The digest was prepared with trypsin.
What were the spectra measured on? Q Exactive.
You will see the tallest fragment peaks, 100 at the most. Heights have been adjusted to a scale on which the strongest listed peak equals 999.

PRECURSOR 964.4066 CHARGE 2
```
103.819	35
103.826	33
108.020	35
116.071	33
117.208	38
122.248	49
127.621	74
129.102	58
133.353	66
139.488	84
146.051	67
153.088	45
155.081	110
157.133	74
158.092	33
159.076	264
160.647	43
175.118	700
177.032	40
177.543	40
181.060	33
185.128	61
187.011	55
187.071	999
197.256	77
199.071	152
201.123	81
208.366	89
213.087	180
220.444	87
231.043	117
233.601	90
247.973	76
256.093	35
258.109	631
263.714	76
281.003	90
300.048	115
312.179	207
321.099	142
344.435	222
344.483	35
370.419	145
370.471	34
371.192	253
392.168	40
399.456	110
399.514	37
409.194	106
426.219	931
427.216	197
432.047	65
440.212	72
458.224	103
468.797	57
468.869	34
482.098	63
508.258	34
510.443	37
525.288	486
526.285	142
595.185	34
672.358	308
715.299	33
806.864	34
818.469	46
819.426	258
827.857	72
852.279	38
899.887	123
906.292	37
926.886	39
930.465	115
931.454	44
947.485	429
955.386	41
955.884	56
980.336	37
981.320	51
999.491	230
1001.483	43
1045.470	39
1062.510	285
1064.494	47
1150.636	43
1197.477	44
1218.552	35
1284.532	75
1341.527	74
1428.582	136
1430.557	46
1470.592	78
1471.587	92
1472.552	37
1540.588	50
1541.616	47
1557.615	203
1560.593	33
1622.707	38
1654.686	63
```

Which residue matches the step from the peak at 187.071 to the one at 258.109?
The two peaks differ by 71.038; this matches alanine (A), residue mass 71.037.

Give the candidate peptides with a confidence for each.
1) DAALSC[+305.0682]DQFFVNHR, fairly high

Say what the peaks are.
| m/z | ion |
|---|---|
| 175.118 | y(1) |
| 312.179 | y(2) |
| 426.219 | y(3) |
| 525.288 | y(4) |
| 672.358 | y(5) |
| 819.426 | y(6) |
| 947.485 | y(7) |
| 1062.510 | y(8) |
| 1470.592 | y(9) |
| 1557.615 | y(10) |
| 187.071 | b(2) |
| 258.109 | b(3) |
| 371.192 | b(4) |
| 458.224 | b(5) |
| 981.320 | b(7) |
| 158.092 | y(1)-NH3 |
| 409.194 | y(3)-NH3 |
| 508.258 | y(4)-NH3 |
| 930.465 | y(7)-NH3 |
| 1045.470 | y(8)-NH3 |
| 1540.588 | y(10)-NH3 |
| 440.212 | b(5)-H2O |
| 159.076 | a(2) |
| 955.884 | prec-NH3++ |
| 157.133 | internal AL-CO |
| 185.128 | internal AL |
| 201.123 | internal LS |
| 1471.587 | y(9) 13C |

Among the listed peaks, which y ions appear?
y1, y2, y3, y4, y5, y6, y7, y8, y9 and y10.

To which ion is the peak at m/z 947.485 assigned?
m/z 947.485 corresponds to y(7), i.e. the last 7 residues (QFFVNHR), charge 1+.